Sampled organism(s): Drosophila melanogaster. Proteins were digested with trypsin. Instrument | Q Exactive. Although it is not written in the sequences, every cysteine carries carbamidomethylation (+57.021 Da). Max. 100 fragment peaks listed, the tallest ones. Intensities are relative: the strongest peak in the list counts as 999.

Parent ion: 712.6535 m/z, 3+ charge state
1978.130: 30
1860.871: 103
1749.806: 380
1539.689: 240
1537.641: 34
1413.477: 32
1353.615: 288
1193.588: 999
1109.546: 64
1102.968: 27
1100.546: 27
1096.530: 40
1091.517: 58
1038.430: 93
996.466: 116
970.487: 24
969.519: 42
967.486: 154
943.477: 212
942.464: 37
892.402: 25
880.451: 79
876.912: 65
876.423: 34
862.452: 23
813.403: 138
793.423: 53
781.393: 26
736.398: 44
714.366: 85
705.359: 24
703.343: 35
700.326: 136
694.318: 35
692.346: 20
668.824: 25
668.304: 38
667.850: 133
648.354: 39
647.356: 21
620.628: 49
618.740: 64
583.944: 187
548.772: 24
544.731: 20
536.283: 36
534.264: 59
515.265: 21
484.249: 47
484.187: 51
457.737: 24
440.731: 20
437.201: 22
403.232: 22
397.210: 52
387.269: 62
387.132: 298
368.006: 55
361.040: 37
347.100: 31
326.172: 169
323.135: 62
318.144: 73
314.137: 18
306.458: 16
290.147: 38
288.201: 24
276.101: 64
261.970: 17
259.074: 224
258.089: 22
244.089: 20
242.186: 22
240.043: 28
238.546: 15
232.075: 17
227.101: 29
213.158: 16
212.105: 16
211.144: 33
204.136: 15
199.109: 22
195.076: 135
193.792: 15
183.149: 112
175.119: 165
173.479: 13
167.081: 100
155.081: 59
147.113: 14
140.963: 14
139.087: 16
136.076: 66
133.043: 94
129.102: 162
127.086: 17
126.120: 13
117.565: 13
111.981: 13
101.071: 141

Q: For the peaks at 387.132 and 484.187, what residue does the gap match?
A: Subtraction gives 97.055, which matches the residue mass of proline (P) (97.053).

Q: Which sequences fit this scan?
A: (-17.03)-QM(+15.99)QPLDACPESSGPHDVLR
Confidence: 99%

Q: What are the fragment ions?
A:
- 101.071: immonium Q
- 127.086: int. GP-CO
- 133.043: immonium C(cam)
- 155.081: int. GP
- 175.119: y1
- 183.149: int. PL-CO
- 195.076: b2-CH4SO
- 199.109: int. PE-CO
- 211.144: int. PL
- 213.158: int. VL
- 227.101: int. PE
- 232.075: int. AC
- 258.089: int. CP
- 259.074: b2
- 276.101: int. M(+15.99)Q
- 288.201: y2
- 323.135: b3-CH4SO
- 326.172: int. PLD
- 347.100: int. DAC
- 387.132: b3
- 387.269: y3
- 397.210: y7²⁺
- 440.731: y8²⁺
- 484.187: b4
- 484.249: y9²⁺
- 548.772: y10²⁺
- 583.944: y16³⁺
- 668.304: y12-H2O²⁺
- 736.398: y6
- 793.423: y7
- 862.452: y8-H2O
- 880.451: y8
- 967.486: y9
- 1096.530: y10
- 1193.588: y11
- 1353.615: y12
- 1539.689: y14
- 1749.806: y16
- 1860.871: y17-NH3